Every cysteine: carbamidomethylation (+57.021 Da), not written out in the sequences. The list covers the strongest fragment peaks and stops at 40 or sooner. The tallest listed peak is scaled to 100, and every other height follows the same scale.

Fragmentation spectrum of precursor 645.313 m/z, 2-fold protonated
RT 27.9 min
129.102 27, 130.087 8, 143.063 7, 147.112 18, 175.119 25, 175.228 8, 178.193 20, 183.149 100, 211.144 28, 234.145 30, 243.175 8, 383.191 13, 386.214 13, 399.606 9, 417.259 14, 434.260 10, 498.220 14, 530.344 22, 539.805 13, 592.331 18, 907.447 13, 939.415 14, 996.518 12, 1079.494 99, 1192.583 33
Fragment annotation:
129.10,y1-H2O
130.09,y1-NH3
147.11,y1
183.15,a2
211.14,b2
234.15,y2
383.19,b4
434.26,y4
498.22,b5
592.33,y6
907.45,y9
939.42,b10-H2O
1079.49,y11
1192.58,y12
Suggested sequence: PLGDDEASATVSK, probability 99%
Modified residues: none | Share of listed intensity explained: 74% | Bonds covered: 8 of 12 | Peptide ends: one end was not made by the enzyme | Stretches of unproven order: G3-D4, E6-A7, S8-A9, T10-V11

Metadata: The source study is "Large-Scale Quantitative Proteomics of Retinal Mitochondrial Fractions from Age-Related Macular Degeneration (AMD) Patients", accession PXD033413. The biological material was derived from Homo sapiens. Proteolysis: trypsin. Instrument of acquisition: Orbitrap Fusion Lumos.